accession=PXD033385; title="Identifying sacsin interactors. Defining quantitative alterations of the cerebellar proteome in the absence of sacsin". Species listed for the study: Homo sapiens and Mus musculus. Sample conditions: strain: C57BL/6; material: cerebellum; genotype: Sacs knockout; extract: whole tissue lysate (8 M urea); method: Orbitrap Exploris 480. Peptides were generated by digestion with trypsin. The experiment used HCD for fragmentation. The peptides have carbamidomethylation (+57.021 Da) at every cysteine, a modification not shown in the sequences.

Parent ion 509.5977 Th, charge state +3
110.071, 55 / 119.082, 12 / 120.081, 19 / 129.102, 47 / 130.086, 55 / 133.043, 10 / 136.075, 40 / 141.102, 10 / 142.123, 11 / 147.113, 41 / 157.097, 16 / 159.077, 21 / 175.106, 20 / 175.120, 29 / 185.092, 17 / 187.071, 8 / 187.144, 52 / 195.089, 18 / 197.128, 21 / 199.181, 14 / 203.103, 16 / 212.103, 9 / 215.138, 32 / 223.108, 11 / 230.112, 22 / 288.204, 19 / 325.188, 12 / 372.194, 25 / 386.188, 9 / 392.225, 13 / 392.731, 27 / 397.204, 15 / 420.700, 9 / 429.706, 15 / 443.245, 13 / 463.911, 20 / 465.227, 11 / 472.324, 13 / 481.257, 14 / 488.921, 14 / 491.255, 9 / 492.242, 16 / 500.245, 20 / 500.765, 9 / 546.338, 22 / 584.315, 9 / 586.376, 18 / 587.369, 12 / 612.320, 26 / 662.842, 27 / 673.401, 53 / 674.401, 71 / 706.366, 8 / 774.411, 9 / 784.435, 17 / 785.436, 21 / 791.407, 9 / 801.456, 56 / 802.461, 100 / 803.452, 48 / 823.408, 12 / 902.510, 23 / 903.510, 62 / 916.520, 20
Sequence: TTTGSYIANRVTDK
How sure: 0.90
Chemical formula: C64H107N19O24
Error: -1.5 ppm
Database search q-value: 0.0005
Residues whose order the peaks leave open: G4-Y6, I7-D13
Annotation: 129.10 y1-H2O, 130.09 y1-NH3, 136.08 imm. Y, 147.11 y1, 175.11 a2, 185.09 b2-H2O, 203.10 b2, 612.32 y11^2, 662.84 y12^2, 785.44 y7-H2O, 916.52 y8
Likely co-fragmented peptide: ITQSNAILR (2+), giving 175.12 y1, 215.14 b2, 288.20 y2, 472.32 y4, 673.40 y6, 801.46 y7, 902.51 y8